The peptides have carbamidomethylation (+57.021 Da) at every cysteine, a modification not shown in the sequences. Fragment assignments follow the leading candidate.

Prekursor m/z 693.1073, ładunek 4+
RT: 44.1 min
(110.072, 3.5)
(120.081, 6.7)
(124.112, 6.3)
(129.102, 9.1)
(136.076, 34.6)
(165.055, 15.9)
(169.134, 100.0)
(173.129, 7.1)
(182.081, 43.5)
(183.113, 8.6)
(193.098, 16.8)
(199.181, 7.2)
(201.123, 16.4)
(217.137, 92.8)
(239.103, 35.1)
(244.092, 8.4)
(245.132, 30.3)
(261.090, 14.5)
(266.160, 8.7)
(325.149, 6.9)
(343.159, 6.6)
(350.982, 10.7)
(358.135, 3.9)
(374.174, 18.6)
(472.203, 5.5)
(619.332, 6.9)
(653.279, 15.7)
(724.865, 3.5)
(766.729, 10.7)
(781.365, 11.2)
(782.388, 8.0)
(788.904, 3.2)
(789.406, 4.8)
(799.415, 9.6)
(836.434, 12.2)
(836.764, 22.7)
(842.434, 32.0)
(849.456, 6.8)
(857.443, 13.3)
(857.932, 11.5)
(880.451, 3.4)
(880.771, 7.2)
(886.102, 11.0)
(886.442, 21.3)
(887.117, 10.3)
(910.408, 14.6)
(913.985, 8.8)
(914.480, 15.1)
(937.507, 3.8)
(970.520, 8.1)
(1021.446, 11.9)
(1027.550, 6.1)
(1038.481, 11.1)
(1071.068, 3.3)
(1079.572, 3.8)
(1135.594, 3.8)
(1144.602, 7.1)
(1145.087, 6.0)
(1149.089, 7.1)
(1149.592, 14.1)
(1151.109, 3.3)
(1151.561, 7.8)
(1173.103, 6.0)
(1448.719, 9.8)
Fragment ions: y1+ +Y at 182.081, y2+ +G at 239.103, y6+ at 653.279, y7+ +K at 781.365, y8+ +E at 910.408, y9+ +Q at 1038.481, y10+ +L at 1151.561, y13+ +PSI at 1448.719, y13++ at 724.865, y14++ +K at 788.904, y15++ +H at 857.443, y16++ +L at 913.985, y17++ +I at 970.520, y18++ +N at 1027.550, y20++ +NE at 1149.089, y21+++ +V at 799.415, y22+++ +E at 842.434, y23+++ +M at 886.102, b2+ +LM at 245.132, b3+ +E at 374.174, b20++ at 1151.109, y9-NH3+ at 1021.446, a2+ at 217.137, internal SI-CO at 173.129, internal SI-H2O at 183.113, internal SI at 201.123, internal NE at 244.092, internal ME at 261.090, internal HK at 266.160, internal EVN-H2O at 325.149, internal EVN at 343.159, internal NEN at 358.135, internal EVNE at 472.203, imm(H) at 110.072, imm(Y) at 136.076, y14++ iso1 at 789.406, y23+++ iso1 at 886.442, y16++ iso1 at 914.480, y20++ iso1 at 1149.592
Top hit: LMEVNENILHKPSILQEKPSTEGY 99%
Formula: C122H197N31O40S
Error: -1.9 ppm
Intensity explained: 66%
Backbone bonds with an ion: 18 of 23
Protein's organism: Homo sapiens
Precursor neutral mass: 2768.400 Da

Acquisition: Sample: Homo sapiens. Peptide fragmentation: HCD.